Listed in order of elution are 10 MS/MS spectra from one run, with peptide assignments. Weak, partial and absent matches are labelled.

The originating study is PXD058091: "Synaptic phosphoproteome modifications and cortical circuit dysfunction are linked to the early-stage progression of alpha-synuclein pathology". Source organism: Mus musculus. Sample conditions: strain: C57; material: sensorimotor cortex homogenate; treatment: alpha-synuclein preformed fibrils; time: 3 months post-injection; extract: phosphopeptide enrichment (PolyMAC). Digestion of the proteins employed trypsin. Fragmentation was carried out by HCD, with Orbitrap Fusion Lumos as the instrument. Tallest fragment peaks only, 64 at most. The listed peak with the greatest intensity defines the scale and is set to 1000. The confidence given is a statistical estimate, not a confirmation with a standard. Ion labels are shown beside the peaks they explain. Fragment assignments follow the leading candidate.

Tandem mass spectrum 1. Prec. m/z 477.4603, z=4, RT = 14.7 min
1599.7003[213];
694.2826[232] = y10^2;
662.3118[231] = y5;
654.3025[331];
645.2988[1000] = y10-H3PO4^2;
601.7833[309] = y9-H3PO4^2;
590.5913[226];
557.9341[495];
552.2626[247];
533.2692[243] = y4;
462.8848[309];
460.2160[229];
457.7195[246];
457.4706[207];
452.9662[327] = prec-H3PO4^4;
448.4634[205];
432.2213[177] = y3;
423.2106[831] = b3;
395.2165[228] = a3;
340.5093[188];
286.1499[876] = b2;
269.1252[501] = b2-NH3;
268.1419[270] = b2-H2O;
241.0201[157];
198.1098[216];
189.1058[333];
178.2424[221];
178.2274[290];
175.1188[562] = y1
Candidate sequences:
1. ERHPSWRS[+79.9663]EETQER (90%)
2. ERHPS[+79.9663]WRSEETQER (10%)
Too few site-determining ions to place the modification firmly.
Theoretical neutral mass: 1905.8119 Da | Share of listed intensity explained: 58% | Protein match: Eukaryotic translation initiation factor 4B (Eif4b, Q8BGD9) | Location: 402-415 | Observed mass: 1905.812 Da | Stretches of unproven order: E1-R2, S5-E9, Q12-E13

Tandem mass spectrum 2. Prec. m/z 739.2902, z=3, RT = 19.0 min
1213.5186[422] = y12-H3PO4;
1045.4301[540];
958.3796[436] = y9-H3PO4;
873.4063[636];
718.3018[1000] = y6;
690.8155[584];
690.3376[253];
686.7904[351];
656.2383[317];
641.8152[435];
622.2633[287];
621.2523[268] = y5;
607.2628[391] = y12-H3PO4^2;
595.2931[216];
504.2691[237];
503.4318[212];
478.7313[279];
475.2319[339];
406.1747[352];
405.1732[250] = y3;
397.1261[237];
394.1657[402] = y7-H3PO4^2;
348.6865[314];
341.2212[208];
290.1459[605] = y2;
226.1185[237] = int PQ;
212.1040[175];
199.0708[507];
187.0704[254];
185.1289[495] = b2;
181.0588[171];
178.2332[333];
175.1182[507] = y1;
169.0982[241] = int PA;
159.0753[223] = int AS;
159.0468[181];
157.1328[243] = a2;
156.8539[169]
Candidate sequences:
1. LAAGAES[+79.9663]PQPASGNS[+79.9663]PSEDDR (99%)
Theoretical neutral mass: 2214.8468 Da | Share of listed intensity explained: 43% | Protein match: Protein kinase C epsilon type (Prkce, P16054) | Location: 323-343 | Observed mass: 2214.849 Da | Stretches of unproven order: L1-A2, A3-S15, S17-E18

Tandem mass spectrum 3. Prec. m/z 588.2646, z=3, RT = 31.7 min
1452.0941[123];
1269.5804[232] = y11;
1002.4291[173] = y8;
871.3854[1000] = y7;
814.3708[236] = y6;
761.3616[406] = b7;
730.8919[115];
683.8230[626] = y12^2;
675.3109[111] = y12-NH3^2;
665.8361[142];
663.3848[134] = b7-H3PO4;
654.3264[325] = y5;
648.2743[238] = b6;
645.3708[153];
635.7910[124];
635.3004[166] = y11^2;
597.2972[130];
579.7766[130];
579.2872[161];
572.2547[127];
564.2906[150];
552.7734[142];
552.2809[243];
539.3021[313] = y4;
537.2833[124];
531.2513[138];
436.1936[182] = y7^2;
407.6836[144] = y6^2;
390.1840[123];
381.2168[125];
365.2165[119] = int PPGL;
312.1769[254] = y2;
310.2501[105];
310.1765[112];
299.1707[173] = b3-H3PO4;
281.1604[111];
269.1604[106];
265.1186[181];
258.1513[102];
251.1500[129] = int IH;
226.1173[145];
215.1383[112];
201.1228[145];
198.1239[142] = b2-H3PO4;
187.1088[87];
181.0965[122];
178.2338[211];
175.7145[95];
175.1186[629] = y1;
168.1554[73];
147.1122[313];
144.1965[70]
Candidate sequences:
1. KS[+79.9663]TPPGLMGC[+57.0215]DNIHR (75%)
2. KST[+79.9663]PPGLMGC[+57.0215]DNIHR (25%)
Too few site-determining ions to place the modification firmly.
Protein match: Rho GTPase activating protein 32 (Arhgap32, S4R2G6) | Location: 68-82 | Observed mass: 1761.772 Da

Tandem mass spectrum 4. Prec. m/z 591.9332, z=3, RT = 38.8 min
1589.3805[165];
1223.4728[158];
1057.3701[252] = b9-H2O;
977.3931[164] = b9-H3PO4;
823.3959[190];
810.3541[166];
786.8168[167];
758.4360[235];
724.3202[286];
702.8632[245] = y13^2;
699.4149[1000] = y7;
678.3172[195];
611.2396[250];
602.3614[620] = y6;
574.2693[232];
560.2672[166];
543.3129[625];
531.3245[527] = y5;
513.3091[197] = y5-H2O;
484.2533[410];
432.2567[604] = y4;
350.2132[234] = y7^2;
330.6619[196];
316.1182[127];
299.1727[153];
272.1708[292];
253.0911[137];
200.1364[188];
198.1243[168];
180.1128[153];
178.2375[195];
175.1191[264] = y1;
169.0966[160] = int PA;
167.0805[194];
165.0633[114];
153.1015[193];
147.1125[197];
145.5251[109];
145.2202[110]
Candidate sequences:
1. DSS[+79.9663]PSRDYSPAVSGLR (70%)
2. DS[+79.9663]SPSRDYSPAVSGLR (20%)
Too few site-determining ions to place the modification firmly.
Protein match: Microtubule-associated serine/threonine-protein kinase 1 (Mast1, Q9R1L5) | Location: 952-967 | Observed mass: 1772.778 Da

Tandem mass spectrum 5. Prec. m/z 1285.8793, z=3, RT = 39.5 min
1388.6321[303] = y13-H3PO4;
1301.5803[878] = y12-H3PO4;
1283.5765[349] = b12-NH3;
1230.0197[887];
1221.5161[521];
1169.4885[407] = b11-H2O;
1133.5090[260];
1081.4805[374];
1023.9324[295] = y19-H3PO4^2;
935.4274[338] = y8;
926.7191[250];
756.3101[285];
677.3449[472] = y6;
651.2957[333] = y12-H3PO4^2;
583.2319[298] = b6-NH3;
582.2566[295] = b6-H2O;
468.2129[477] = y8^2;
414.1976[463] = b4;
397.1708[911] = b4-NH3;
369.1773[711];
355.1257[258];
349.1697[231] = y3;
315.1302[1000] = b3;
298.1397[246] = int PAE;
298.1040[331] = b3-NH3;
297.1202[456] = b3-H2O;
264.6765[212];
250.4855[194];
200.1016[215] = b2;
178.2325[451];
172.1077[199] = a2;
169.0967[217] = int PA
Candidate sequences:
1. QADVADQQTTELPAENGETENQSPAS[+79.9663]EEEKEAKSD (90%)
Theoretical neutral mass: 3854.6127 Da | Share of listed intensity explained: 66% | Protein match: Non-histone chromosomal protein HMG-14 (Hmgn1, P18608) | Location: 62-96 | Observed mass: 3854.616 Da | Stretches of unproven order: Q1-A2, A5-E27, K30-A32, K33-D35

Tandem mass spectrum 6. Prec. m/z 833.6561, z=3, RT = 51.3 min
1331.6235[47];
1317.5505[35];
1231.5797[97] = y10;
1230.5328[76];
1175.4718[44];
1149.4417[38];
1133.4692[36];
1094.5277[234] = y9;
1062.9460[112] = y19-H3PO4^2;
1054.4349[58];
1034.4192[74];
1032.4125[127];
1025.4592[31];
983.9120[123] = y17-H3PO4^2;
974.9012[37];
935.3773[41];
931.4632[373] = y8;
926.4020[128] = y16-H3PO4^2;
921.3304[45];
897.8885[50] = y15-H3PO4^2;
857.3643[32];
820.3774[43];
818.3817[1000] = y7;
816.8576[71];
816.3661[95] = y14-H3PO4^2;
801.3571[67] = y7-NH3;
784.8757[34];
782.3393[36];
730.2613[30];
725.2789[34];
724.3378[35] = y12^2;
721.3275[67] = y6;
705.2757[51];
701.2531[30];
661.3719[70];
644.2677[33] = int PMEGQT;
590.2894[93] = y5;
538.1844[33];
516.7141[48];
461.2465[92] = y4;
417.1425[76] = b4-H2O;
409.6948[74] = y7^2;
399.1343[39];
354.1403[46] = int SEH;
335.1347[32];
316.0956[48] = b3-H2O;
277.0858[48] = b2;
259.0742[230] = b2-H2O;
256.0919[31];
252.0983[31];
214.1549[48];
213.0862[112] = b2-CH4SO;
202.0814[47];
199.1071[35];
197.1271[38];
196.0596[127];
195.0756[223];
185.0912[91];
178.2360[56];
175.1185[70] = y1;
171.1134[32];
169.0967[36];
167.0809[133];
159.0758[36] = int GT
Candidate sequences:
1. EM[+15.9949]GTDGYS[+79.9663]DSEHYLPMEGQTR (95%)
Theoretical neutral mass: 2497.9403 Da | Share of listed intensity explained: 60% | Observed mass: 2497.946 Da | Stretches of unproven order: E1-M2, G3-D9, S10-E11, G18-T20

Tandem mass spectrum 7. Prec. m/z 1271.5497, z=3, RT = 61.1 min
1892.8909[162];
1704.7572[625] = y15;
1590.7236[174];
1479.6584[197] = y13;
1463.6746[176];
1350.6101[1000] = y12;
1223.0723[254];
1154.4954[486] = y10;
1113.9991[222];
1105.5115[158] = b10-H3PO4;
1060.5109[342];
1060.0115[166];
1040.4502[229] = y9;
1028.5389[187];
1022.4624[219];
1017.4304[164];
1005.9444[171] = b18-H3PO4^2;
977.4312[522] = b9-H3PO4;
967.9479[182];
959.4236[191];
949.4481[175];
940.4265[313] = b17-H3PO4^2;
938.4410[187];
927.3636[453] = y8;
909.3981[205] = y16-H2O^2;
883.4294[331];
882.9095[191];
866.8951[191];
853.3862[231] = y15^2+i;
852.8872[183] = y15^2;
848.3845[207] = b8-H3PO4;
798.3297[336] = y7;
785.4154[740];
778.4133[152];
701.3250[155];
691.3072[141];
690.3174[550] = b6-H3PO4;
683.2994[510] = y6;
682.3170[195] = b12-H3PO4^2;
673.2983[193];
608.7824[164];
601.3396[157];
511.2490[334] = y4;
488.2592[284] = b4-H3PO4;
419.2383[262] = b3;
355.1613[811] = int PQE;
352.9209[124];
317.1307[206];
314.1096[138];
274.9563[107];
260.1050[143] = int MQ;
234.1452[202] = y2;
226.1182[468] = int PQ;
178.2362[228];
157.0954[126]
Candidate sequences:
1. RYVS[+79.9663]SDGTEKEEVTMQGMPQEPVNIEDGDNYSK (70%)
2. RYVSS[+79.9663]DGTEKEEVTMQGMPQEPVNIEDGDNYSK (25%)
Too few site-determining ions to place the modification firmly.
Protein match: Ankyrin-2 (Ank2, Q8C8R3) | Location: 3847-3879 | Observed mass: 3811.627 Da

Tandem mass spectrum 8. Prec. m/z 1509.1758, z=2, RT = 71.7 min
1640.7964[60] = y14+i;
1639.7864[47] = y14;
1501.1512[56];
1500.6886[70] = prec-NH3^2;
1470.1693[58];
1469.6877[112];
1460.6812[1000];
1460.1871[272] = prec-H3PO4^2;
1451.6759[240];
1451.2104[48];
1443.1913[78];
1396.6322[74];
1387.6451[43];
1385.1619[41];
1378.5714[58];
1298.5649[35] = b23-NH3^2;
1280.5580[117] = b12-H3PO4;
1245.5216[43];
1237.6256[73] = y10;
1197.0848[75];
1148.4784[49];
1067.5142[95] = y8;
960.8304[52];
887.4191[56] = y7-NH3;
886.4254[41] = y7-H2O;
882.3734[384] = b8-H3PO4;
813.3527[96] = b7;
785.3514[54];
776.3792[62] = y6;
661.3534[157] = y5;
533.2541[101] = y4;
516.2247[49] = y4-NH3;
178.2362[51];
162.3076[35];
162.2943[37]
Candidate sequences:
1. [-17.0265]-QGFPDRES[+79.9663]PVSDLTSTGLYQDKQEEK (75%)
Observed mass: 3016.337 Da

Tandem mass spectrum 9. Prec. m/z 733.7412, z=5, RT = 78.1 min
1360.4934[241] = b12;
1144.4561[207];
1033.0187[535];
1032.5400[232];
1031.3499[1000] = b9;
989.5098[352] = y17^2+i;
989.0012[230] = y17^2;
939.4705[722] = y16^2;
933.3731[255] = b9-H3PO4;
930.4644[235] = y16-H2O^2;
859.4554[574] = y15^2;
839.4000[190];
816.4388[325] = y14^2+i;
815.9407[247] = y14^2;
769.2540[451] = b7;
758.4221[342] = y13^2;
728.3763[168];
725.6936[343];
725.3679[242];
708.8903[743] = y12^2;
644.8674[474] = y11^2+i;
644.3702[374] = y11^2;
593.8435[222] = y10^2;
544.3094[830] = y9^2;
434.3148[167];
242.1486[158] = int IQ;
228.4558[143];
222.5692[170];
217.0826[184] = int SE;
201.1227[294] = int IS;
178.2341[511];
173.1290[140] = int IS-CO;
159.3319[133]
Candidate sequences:
1. RGS[+79.9663]DASDFDISEIQSVC[+57.0215]SDVETVPQTHRPVPR (65%)
2. RGSDAS[+79.9663]DFDISEIQSVC[+57.0215]SDVETVPQTHRPVPR (25%)
Too few site-determining ions to place the modification firmly.
Protein match: Dystonin (Dst, Q91ZU6) | Location: 7331-7362 | Observed mass: 3663.670 Da

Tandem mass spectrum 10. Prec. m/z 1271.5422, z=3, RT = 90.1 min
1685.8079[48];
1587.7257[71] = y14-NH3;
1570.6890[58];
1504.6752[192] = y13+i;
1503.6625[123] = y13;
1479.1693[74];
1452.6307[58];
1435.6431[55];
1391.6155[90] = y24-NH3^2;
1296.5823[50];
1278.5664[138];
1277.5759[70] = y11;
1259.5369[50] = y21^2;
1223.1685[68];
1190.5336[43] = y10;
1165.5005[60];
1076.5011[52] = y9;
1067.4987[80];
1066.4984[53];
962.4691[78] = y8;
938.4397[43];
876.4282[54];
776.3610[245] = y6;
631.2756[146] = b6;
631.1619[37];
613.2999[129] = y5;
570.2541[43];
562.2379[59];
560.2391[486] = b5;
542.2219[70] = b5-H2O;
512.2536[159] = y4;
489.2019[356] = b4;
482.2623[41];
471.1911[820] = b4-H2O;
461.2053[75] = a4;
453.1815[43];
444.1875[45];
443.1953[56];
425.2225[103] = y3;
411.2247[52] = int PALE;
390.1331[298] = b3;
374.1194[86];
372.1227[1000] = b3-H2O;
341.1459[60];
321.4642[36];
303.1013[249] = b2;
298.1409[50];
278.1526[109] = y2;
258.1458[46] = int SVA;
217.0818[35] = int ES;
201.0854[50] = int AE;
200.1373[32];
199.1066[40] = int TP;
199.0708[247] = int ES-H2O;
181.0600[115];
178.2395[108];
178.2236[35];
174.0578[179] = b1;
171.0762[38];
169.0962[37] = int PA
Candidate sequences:
1. [+42.0106]-MESVAAESS[+79.9663]PALENEHFQETPESNNSVYTSFMK (50%)
2. [+42.0106]-MESVAAESSPALENEHFQET[+79.9663]PESNNSVYTSFMK (30%)
3. [+42.0106]-MESVAAES[+79.9663]SPALENEHFQETPESNNSVYTSFMK (15%)
Too few site-determining ions to place the modification firmly.
Protein match: 5'-AMP-activated protein kinase subunit gamma-1 (Prkag1, O54950) | Location: 1-33 | Observed mass: 3811.605 Da